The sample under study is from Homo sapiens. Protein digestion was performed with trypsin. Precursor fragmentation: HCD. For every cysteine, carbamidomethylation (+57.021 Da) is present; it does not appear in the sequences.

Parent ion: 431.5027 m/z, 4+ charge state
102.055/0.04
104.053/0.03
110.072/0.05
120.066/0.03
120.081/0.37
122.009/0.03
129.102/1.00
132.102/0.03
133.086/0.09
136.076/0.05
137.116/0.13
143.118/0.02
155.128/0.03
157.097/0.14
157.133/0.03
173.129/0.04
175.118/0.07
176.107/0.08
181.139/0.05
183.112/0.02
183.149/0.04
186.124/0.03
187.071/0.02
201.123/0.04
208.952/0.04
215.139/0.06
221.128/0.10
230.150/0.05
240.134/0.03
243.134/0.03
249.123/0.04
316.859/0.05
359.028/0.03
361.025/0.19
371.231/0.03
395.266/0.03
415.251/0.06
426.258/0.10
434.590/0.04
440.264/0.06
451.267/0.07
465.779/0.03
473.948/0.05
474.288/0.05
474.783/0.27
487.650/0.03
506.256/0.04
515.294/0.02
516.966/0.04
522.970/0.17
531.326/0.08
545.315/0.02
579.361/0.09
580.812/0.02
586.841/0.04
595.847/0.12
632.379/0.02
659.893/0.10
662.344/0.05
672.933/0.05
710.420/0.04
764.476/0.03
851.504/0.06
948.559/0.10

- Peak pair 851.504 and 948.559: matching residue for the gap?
  Gap: 97.055 | Match: proline (P) | Residue mass: 97.053

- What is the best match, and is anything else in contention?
  - GVFTKELPSGKKYLR - near certain, 99%

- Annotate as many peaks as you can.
  a2: 129.10
F immonium: 120.08
y8++: 474.78
y13+++: 522.97
b2: 157.10
y10++: 595.85
internal FT-CO: 221.13
y7++: 426.26
y11++: 659.89
y8: 948.56
y4: 579.36
y9++: 531.33
y1: 175.12
y3: 451.27
y11+++: 440.26
y7: 851.50
internal EL-CO: 215.14
y12+++: 473.95
Y immonium: 136.08
internal TK: 230.15
y8+++: 316.86
b6: 662.34
b14+++: 516.97
internal FT: 249.12
y12++: 710.42
E immonium: 102.06
y10-H2O++: 586.84
internal FTKE: 506.26
y6: 764.48
internal KEL: 371.23
internal GK: 186.12
internal EL: 243.13
y8-H2O++: 465.78
b5-H2O: 515.29

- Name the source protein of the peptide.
  Peroxiredoxin-6 (PRDX6, P30041), residues 205 to 219.

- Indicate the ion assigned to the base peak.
  m/z 129.102 = a2; the first 2 residues (GV), charge 1+, minus CO.

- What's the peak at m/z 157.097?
  m/z 157.097 is assigned as b2, that is, the first 2 residues (GV), charge 1+.